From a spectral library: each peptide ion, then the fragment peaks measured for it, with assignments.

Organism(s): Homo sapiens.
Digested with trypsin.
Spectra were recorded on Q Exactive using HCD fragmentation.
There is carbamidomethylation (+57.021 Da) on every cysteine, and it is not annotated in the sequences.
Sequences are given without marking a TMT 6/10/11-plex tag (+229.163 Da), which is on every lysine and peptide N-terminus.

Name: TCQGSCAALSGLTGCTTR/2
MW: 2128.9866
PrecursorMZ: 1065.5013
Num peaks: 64
138.055 4
158.092 4 y1-17
175.119 19 y1
176.160 14
188.159 4
230.170 47 intact tag
276.166 4 y2
287.192 6
303.224 11 a1
331.217 26 b1
360.187 3 y3-17
452.215 4
463.254 14 a2
491.249 26 b2
508.276 11
520.217 3 y4-17
533.237 4
591.311 13 a3
594.266 11 y5
619.305 23 b3
662.372 3
673.822 3
676.329 15 b4
695.315 13 y6
735.365 11 a5
735.440 3
763.360 11 b5
792.279 4
832.385 3
865.419 14 y8
895.398 5 a6
923.387 30 b6
952.454 22 y9
966.433 5 a7
984.606 4
994.426 27 b7
1019.997 12
1043.484 26
1050.496 4
1056.495 26 parent-18^2
1130.834 3
1136.572 18 y11
1178.546 31 b9
1207.612 11 y12
1265.575 5 b10
1305.590 3 b11-17
1322.604 11 b11
1367.642 11 y13
1435.685 10 b12
1454.674 10 y14
1478.213 3
1492.708 4
1511.692 31 y15
1622.739 6 y16-17
1639.751 16 y16
1708.783 3
1720.736 4
1764.837 4
1782.769 3 y17-17
1799.796 20 y17
1900.843 11
1927.841 13
1954.847 14
1971.865 100
Confidence: near certain, 99%

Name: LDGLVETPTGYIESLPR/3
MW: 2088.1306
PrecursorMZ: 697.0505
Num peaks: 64
136.076 10 imm Y
171.113 11 GL internal
175.119 5 y1
181.097 3 TP-18 internal
185.092 3
199.108 5 TP internal
204.323 2
212.139 2
213.087 4
221.091 2 GY internal
230.001 2
230.170 13 intact tag
238.118 5 PTG-18 internal
249.158 2
255.145 19 y2-17
256.129 13 PTG internal
264.134 2
272.171 16 y2
274.266 2
277.854 2
297.309 2
297.822 2
315.260 2 a1
318.864 2
330.167 3 VET internal
343.255 4 b1
376.276 3
385.256 4 y3
391.197 5
405.588 2
405.701 2
418.933 2
419.192 4 PTGY internal
458.282 24 b2
472.287 26 y4
515.302 41 b3
583.324 3 y5-18
600.392 49 a4
601.330 34 y5
628.387 100 b4
699.461 9 a5
714.415 26 y6
727.455 64 b5
814.844 3
828.507 4 a6
829.741 3
856.498 44 b6
877.483 10 y7
934.502 26 y8
939.534 9 b7-18
957.547 6 b7
979.012 3
1035.548 23 y9
1045.525 5
1070.569 4
1114.590 5 y10-18
1115.589 6 y10-18 M+1
1132.602 42 y10
1233.646 3 y11
1316.947 3
1394.601 3
1634.337 3
2103.537 4
2140.976 3
Confidence: near certain, 99%